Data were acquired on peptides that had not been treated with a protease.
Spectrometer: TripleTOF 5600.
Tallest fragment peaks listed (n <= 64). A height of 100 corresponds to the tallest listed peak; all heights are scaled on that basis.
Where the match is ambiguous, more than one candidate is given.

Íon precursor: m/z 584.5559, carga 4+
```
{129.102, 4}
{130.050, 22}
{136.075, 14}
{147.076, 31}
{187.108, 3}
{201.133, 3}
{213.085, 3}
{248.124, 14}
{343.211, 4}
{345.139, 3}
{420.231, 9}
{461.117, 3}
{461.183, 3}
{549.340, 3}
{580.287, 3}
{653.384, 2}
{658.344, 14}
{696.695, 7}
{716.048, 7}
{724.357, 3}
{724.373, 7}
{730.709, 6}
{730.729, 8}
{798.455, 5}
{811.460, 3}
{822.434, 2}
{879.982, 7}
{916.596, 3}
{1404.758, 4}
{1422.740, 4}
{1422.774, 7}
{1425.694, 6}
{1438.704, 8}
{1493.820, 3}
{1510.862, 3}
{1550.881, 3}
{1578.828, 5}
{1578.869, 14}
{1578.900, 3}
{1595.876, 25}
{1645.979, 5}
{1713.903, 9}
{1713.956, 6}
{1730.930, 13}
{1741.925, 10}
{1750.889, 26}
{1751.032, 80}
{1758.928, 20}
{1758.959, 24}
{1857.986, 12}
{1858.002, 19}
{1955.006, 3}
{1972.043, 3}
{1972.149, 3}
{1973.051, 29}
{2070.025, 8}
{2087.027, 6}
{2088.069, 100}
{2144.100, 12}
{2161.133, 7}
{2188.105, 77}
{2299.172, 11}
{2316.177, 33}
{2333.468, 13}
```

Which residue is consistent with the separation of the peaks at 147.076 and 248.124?
The peaks are 101.048 apart, matching threonine (T) with residue mass 101.048.

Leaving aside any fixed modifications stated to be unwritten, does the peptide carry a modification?
None to report.

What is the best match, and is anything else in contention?
VSRPGRGEPRFISVGYVDDTQ
Confidence: 0.99
Alternatives: none

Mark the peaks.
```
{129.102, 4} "unknown"
{130.050, 22} "y1-NH3"
{136.075, 14} "Y immonium"
{147.076, 31} "y1"
{187.108, 3} "b2"
{201.133, 3} "unknown"
{213.085, 3} "unknown"
{248.124, 14} "y2"
{343.211, 4} "b3"
{345.139, 3} "y3-H2O"
{420.231, 9} "b8^2"
{461.117, 3} "unknown"
{461.183, 3} "unknown"
{549.340, 3} "unknown"
{580.287, 3} "precursor-NH3^4"
{653.384, 2} "b6"
{658.344, 14} "b18^3"
{696.695, 7} "b19^3"
{716.048, 7} "unknown"
{724.357, 3} "unknown"
{724.373, 7} "unknown"
{730.709, 6} "unknown"
{730.729, 8} "unknown"
{798.455, 5} "b15^2"
{811.460, 3} "unknown"
{822.434, 2} "b8-NH3"
{879.982, 7} "b16^2"
{916.596, 3} "unknown"
{1404.758, 4} "unknown"
{1422.740, 4} "unknown"
{1422.774, 7} "b13-NH3"
{1425.694, 6} "unknown"
{1438.704, 8} "unknown"
{1493.820, 3} "unknown"
{1510.862, 3} "unknown"
{1550.881, 3} "unknown"
{1578.828, 5} "unknown"
{1578.869, 14} "b15-NH3"
{1578.900, 3} "unknown"
{1595.876, 25} "b15"
{1645.979, 5} "unknown"
{1713.903, 9} "unknown"
{1713.956, 6} "unknown"
{1730.930, 13} "a16"
{1741.925, 10} "b16-NH3"
{1750.889, 26} "unknown"
{1751.032, 80} "unknown"
{1758.928, 20} "b16"
{1758.959, 24} "unknown"
{1857.986, 12} "unknown"
{1858.002, 19} "b17"
{1955.006, 3} "b18-H2O"
{1972.043, 3} "unknown"
{1972.149, 3} "unknown"
{1973.051, 29} "b18"
{2070.025, 8} "b19-H2O"
{2087.027, 6} "unknown"
{2088.069, 100} "b19"
{2144.100, 12} "unknown"
{2161.133, 7} "unknown"
{2188.105, 77} "unknown"
{2299.172, 11} "unknown"
{2316.177, 33} "unknown"
{2333.468, 13} "unknown"
```

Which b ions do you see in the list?
b2, b3, b6, b8, b15, b16, b17, b18 and b19.

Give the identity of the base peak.
The annotation at m/z 2088.069 is b19, which stands for the first 19 residues (VSRPGRGEPRFISVGYVDD), charge 1+.

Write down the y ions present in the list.
y1 and y2.

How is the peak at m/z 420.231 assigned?
mz=420.231; ion=b8^2; description=the first 8 residues (VSRPGRGE), charge 2+